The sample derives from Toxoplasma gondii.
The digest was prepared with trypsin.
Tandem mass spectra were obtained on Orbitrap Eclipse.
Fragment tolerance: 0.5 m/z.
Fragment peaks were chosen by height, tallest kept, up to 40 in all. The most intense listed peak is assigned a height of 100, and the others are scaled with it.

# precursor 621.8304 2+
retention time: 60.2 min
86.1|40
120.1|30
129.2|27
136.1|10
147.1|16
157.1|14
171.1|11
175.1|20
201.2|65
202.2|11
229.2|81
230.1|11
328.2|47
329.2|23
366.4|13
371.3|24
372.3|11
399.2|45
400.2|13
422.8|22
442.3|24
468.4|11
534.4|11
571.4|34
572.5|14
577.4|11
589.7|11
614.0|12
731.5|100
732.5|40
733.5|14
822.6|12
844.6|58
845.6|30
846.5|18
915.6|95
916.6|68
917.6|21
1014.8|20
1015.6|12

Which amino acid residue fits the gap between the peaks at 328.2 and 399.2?
The gap equals 71.0 and corresponds to alanine (A), which has a residue mass of 71.0.

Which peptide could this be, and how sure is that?
DLVAIC[Carbamidomethyl]EAPVR (very strong)

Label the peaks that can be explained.
Imm-L/I	86.1
y1-H2O+	157.1
y1+	175.1
a2+	201.2
b2+	229.2
b3+	328.2
y6++	366.4
y3+	371.3
b4+	399.2
b4+ iso1	400.2
y7++	422.8
y4+	442.3
y5+	571.4
y5+ iso1	572.5
y6+	731.5
y6+ iso1	732.5
y7+	844.6
y7+ iso1	845.6
y8+	915.6
y8+ iso1	916.6

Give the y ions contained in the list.
y1, y3, y4, y5, y6, y7 and y8.

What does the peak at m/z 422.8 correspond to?
What appears at m/z 422.8 is y7++, namely the last 7 residues (ICEAPVR), charge 2+.

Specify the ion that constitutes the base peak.
m/z 731.5 is y6+: the last 6 residues (CEAPVR), charge 1+.

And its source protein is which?
Large ribosomal subunit protein mL49 (TGME49_246000, A0A125YX92), residues 275 to 285.